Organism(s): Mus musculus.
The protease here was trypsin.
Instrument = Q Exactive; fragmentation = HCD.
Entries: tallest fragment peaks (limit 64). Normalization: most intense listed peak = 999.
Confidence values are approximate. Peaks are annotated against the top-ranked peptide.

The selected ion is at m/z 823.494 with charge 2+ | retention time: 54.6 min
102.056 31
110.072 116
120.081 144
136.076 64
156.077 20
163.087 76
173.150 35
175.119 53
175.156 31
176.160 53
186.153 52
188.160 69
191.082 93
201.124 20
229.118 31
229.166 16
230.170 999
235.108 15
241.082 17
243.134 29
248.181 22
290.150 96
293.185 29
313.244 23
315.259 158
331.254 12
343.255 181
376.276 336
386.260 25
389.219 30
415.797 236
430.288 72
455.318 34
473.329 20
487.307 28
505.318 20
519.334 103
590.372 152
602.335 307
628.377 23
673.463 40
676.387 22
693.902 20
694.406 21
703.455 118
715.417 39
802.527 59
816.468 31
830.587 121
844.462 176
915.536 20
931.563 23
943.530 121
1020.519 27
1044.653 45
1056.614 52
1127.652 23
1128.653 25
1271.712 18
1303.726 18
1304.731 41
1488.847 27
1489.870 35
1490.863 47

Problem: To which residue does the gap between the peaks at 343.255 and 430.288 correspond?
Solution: Gap of 87.033 observed, consistent with residue mass 87.032 for serine (S).

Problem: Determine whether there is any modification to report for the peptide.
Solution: The answer is yes: a TMT 6/10/11-plex tag on the N-terminus, methylation on E10 and a TMT 6/10/11-plex tag on K11.

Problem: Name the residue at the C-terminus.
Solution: Lysine, K.

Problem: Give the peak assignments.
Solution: [(376.276, "y1"), (519.334, "y2"), (590.372, "y3"), (703.455, "y4"), (802.527, "y5"), (931.563, "y6"), (1044.653, "y7"), (1303.726, "y10"), (343.255, "b1"), (430.288, "b2"), (487.307, "b3"), (602.335, "b4"), (715.417, "b5"), (844.462, "b6"), (943.530, "b7"), (1056.614, "b8"), (1127.652, "b9"), (315.259, "a1"), (816.468, "a6"), (915.536, "a7"), (102.056, "immonium E"), (230.170, "tag ion"), (1128.653, "b9+i")]

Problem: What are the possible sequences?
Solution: (+229.16)-ISGDLEVLAE(+14.02)K(+229.16)
Confidence in the match: good

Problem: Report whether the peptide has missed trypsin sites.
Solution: The peptide contains none.

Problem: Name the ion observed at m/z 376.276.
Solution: m/z 376.276 is y1: the last residue (K), charge 1+.

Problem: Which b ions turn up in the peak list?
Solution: b1, b2, b3, b4, b5, b6, b7, b8 and b9.